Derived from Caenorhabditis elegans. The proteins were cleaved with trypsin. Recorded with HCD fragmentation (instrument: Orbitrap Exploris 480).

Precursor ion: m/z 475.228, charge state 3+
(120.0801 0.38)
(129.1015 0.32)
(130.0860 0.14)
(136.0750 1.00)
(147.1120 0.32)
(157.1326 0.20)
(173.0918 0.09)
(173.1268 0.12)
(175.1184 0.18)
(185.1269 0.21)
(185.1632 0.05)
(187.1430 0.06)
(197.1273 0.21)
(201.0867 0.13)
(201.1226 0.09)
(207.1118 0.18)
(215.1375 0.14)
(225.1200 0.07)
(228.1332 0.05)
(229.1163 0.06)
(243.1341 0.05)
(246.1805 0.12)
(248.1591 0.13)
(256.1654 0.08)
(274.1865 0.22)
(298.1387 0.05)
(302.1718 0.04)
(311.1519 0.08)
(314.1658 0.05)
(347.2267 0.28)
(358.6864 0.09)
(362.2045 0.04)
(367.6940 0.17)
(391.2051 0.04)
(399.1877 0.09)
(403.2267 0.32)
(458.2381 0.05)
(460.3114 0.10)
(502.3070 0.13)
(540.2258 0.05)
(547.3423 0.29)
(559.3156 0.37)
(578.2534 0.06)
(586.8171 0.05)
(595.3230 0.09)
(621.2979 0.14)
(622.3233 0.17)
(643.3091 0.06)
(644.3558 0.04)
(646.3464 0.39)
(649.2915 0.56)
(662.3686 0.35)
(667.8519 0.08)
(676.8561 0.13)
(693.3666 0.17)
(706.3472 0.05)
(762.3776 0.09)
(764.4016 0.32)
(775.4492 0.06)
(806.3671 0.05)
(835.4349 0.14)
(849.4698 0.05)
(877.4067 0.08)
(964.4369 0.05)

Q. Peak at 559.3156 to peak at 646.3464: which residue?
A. The observed gap, 87.0308, agrees with the residue mass of serine (S), 87.0320.

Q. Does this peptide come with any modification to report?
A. The answer is no.

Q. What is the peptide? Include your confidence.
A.
- ELAEDGYSGVEVR - 99%

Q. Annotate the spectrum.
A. 136.0750 = immonium Y, 175.1184 = y1, 215.1375 = a2, 225.1200 = b2-H2O, 243.1341 = b2, 274.1865 = y2, 314.1658 = b3, 403.2267 = y3, 540.2258 = b5-H2O, 559.3156 = y5, 646.3464 = y6, 964.4369 = y9-NH3

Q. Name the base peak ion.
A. The peak at m/z 136.0750 belongs to immonium Y, i.e. the immonium ion of tyrosine.

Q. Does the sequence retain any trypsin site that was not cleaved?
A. None were missed.